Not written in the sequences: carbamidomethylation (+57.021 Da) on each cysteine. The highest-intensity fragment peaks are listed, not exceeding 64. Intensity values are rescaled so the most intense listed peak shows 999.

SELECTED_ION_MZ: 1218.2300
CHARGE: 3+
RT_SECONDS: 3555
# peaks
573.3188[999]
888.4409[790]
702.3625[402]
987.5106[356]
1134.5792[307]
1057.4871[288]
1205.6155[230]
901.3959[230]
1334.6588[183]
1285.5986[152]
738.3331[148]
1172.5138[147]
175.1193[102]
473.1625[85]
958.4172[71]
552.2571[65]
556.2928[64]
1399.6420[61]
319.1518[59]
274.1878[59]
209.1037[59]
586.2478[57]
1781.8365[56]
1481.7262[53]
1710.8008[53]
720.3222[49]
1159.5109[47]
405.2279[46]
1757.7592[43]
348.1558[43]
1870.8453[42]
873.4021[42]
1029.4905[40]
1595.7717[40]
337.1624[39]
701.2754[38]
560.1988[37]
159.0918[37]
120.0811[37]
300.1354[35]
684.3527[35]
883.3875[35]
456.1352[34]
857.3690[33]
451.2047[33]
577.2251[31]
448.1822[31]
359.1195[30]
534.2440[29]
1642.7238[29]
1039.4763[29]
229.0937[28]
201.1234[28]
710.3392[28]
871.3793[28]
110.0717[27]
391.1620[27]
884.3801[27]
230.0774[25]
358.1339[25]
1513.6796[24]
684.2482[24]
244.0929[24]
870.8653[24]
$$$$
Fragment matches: [(175.1193, "y1"), (274.1878, "y2"), (405.2279, "y3"), (573.3188, "y5"), (702.3625, "y6"), (888.4409, "y7"), (987.5106, "y8"), (1134.5792, "y9"), (1205.6155, "y10"), (1334.6588, "y11"), (1481.7262, "y12"), (1595.7717, "y13"), (1710.8008, "y14"), (1781.8365, "y15"), (209.1037, "b2"), (337.1624, "b3"), (451.2047, "b5"), (552.2571, "b6"), (738.3331, "b7"), (901.3959, "b8"), (958.4172, "b9"), (1057.4871, "b10"), (1172.5138, "b11"), (1285.5986, "b12"), (1399.6420, "b13"), (1513.6796, "b14"), (1642.7238, "b15"), (1757.7592, "b16"), (1870.8453, "b17"), (1159.5109, "b21 2+"), (556.2928, "y5-NH3"), (684.3527, "y6-H2O"), (319.1518, "b3-H2O"), (534.2440, "b6-H2O"), (720.3222, "b7-H2O"), (883.3875, "b8-H2O"), (1039.4763, "b10-H2O"), (870.8653, "b16-NH3 2+"), (710.3392, "a7"), (873.4021, "a8"), (1029.4905, "a10"), (229.0937, "internal NN"), (230.0774, "internal DN"), (244.0929, "internal NE"), (300.1354, "internal PAM"), (348.1558, "internal FEA"), (358.1339, "internal NNE"), (359.1195, "internal NED"), (391.1620, "internal NFE"), (448.1822, "internal ADNF"), (473.1625, "internal NNED"), (110.0717, "H immonium"), (120.0811, "F immonium"), (159.0918, "W immonium")]
Best match: HAQGGTWYGVDINNEDIADNFEAFVWEPAMVR picked at isotope +1
How sure: 90%
Modified residues: none
Formula: C164H231N43O51S
Calculated mass: 3650.6525 Da
Explained intensity: 95%
Bonds covered: 28 of 31
Protein: T-complex protein 1 subunit eta (CCT7, Q99832)
Residues: 468-499
Order taken from the database: H1-A2, P28-A29

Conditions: Source species: Homo sapiens. Enzyme: trypsin. For these spectra the fragmentation method was HCD.